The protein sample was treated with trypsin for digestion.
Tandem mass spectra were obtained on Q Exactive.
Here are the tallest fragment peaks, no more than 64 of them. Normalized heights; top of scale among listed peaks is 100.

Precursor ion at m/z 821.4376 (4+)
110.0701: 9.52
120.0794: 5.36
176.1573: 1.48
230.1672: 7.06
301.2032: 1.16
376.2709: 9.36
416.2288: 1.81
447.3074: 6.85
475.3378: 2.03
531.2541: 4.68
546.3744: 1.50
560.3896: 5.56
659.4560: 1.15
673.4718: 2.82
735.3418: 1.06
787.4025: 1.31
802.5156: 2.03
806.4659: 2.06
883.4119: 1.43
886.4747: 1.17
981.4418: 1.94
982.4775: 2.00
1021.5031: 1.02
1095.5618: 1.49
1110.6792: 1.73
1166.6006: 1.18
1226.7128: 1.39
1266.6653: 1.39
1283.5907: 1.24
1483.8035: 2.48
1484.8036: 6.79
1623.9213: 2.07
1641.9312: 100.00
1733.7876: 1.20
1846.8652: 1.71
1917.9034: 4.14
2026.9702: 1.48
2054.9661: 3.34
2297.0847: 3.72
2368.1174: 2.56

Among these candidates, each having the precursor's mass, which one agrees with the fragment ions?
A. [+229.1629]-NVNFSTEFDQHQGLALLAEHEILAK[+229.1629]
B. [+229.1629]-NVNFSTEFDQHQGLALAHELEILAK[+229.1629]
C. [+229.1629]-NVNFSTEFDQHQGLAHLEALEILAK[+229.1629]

C ([+229.1629]-NVNFSTEFDQHQGLAHLEALEILAK[+229.1629]).

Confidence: very high, 99%
Ion assignments:
y1 +K[+229.1629]	376.2709
y2 +A	447.3074
y3 +L	560.3896
y4 +I	673.4718
y5 +E	802.5156
b7	1021.5031
b9 +FD	1283.5907
b13	1733.7876
b14 +L	1846.8652
b15 +A	1917.9034
b16 +H	2054.9661
b18 +LE	2297.0847
b19 +A	2368.1174
a16	2026.9702
imm. H	110.0701
imm. F	120.0794
tag ion	230.1672